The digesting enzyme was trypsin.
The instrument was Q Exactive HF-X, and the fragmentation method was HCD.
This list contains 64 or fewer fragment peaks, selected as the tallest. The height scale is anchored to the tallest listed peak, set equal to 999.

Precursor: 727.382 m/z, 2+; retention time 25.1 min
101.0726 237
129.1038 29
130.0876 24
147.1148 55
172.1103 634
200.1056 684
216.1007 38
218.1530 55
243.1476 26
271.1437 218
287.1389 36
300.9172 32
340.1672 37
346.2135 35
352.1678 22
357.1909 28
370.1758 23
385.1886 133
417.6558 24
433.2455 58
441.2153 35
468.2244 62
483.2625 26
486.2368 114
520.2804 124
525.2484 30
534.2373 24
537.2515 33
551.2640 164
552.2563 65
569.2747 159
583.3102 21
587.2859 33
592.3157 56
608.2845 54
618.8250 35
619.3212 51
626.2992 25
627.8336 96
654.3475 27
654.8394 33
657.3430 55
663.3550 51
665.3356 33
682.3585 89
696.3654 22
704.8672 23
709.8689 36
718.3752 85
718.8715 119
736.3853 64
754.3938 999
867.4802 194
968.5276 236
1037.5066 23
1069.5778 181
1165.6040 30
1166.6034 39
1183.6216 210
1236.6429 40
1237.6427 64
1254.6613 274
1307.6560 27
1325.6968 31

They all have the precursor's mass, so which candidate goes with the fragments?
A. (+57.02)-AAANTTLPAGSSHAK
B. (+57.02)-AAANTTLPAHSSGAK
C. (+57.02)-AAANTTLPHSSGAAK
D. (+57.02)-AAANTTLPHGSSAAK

C, (+57.02)-AAANTTLPHSSGAAK. The b and y ions that match come to 19 for A, 19 for B, 22 for C and 20 for D.

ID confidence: 85%
Fragment ions: 147.11 is y1, 218.15 is y2, 346.21 is y4, 433.25 is y5, 520.28 is y6, 657.34 is y7, 754.39 is y8, 867.48 is y9, 968.53 is y10, 1069.58 is y11, 1183.62 is y12, 592.32 is y12 2+, 1254.66 is y13, 627.83 is y13 2+, 1325.70 is y14, 663.36 is y14 2+, 200.11 is b2, 271.14 is b3, 385.19 is b4, 486.24 is b5, 587.29 is b6, 1307.66 is b14, 129.10 is y1-H2O, 130.09 is y1-NH3, 736.39 is y8-H2O, 1165.60 is y12-H2O, 1166.60 is y12-NH3, 583.31 is y12-H2O 2+, 1236.64 is y13-H2O, 1237.64 is y13-NH3, 618.83 is y13-H2O 2+, 619.32 is y13-NH3 2+, 654.35 is y14-H2O 2+, 654.84 is y14-NH3 2+, 468.22 is b5-H2O, 569.27 is b6-H2O, 682.36 is b7-H2O, 101.07 is a1, 172.11 is a2, 243.15 is a3, 357.19 is a4, 718.38 is p-H2O 2+, 718.87 is p-NH3 2+, 216.10 is internal-NT, 287.14 is internal-ANT, 537.25 is internal-PHSSGA